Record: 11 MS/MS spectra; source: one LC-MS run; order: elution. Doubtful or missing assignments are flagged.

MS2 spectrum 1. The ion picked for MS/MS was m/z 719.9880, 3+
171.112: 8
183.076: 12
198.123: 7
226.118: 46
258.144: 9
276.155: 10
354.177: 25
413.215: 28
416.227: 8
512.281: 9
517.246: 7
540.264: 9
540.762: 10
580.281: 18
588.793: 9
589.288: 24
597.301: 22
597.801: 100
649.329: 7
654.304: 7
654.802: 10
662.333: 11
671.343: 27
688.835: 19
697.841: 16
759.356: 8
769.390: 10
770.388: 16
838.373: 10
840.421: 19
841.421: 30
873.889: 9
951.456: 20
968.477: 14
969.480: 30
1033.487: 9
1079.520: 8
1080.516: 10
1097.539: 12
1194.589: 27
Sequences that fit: unassigned

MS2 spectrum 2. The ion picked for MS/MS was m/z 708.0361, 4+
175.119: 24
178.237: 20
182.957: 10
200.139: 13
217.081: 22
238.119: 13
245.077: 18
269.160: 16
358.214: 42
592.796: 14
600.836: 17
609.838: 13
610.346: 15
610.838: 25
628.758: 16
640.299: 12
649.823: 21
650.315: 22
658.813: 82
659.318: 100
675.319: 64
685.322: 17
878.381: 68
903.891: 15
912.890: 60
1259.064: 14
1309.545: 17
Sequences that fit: no peptide assigned

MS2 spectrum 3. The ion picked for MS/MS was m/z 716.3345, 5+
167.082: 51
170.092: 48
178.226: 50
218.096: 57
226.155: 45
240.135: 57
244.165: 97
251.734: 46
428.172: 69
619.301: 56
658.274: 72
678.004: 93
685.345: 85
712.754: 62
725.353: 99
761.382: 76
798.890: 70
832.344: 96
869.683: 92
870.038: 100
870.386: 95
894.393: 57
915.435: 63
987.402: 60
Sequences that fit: unidentified

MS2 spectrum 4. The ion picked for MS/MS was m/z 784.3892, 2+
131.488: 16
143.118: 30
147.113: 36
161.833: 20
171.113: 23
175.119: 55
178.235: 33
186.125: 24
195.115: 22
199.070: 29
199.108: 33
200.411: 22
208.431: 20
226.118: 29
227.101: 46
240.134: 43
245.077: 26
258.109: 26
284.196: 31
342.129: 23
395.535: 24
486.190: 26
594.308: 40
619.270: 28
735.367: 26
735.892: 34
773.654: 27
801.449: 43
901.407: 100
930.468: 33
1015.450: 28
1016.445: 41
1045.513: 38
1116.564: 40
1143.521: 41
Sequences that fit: no confident match

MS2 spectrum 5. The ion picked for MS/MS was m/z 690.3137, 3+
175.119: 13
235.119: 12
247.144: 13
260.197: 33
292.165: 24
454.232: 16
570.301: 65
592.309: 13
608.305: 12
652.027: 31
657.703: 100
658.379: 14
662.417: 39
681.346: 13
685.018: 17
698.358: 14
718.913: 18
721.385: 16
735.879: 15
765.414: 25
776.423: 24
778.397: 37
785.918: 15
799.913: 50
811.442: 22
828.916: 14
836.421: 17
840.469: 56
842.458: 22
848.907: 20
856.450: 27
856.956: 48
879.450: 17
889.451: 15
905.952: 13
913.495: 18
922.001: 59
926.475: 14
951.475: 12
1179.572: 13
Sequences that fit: no reliable match

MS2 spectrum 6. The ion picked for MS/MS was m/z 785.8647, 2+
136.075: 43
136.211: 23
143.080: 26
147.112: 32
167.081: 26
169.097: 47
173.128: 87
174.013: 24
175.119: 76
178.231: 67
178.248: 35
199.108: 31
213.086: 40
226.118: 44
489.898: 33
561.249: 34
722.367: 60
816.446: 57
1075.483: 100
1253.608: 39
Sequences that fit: unidentified

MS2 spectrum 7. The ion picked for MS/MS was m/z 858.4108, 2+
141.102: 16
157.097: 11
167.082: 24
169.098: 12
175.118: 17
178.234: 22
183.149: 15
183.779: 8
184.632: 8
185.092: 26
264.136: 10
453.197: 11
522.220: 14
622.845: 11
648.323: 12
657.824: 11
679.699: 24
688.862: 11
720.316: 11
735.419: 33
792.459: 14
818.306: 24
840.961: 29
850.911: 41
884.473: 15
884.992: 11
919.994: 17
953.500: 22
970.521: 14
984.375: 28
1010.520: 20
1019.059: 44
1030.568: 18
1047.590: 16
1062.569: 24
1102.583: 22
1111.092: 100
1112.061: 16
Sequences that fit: unknown

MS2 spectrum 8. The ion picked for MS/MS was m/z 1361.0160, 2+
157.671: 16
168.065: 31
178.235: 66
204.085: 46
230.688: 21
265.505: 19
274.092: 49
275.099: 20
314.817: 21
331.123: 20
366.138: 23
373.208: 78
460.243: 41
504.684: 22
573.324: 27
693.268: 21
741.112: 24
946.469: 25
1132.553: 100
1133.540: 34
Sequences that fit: unknown

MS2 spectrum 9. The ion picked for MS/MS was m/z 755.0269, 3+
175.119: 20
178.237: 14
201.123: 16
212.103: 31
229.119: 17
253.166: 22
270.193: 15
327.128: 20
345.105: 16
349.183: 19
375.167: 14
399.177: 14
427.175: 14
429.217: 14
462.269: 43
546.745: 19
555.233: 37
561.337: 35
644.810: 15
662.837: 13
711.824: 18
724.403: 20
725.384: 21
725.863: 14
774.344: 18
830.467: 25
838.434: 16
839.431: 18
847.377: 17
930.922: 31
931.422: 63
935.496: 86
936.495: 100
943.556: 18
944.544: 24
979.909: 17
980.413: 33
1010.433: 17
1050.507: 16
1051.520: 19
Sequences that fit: unknown

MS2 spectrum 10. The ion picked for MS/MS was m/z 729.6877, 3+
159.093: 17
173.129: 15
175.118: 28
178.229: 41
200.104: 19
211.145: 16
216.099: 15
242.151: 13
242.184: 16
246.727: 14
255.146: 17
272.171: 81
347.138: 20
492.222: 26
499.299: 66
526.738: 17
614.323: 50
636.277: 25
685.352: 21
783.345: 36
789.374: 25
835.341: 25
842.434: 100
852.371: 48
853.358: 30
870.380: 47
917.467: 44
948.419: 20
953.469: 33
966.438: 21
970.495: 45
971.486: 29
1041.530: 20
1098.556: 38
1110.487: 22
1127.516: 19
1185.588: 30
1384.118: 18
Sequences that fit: no reliable match

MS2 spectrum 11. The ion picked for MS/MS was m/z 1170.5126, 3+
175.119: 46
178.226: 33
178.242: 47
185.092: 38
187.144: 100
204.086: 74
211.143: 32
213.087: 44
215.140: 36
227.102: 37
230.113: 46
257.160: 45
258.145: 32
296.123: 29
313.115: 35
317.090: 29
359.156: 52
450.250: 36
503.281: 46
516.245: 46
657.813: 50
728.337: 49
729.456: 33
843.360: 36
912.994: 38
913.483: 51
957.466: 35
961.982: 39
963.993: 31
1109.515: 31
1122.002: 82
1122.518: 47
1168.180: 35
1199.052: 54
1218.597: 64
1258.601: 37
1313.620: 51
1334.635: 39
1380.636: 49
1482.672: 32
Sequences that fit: {"SAAEMYGSVPEHPSPSPLLS[Phospho]SSFDLDYDFQR": 0.15, "SAAEMYGSVPEHPS[Phospho]PSPLLSSSFDLDYDFQR": 0.15, "SAAEMYGSVPEHPSPS[Phospho]PLLSSSFDLDYDFQR": 0.10, "SAAEMYGSVPEHPSPSPLLSS[Phospho]SFDLDYDFQR": 0.10}
The fragments leave the site open.
Matched peaks (top candidate): 175.119 y1 | 230.113 b3 | 359.156 b4 | 450.250 y3 | 728.337 y5 | 843.360 y6 | 1258.601 y22-H3PO4++

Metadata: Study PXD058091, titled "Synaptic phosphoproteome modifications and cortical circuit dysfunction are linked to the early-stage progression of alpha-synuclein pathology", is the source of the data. The biological material was derived from Mus musculus. Conditions of this sample: strain: C57; material: sensorimotor cortex homogenate; treatment: alpha-synuclein preformed fibrils; time: 3 months post-injection; extract: phosphopeptide enrichment (PolyMAC). Digested with trypsin. The peptide ions were fragmented by HCD; the mass spectrometer was Orbitrap Fusion Lumos.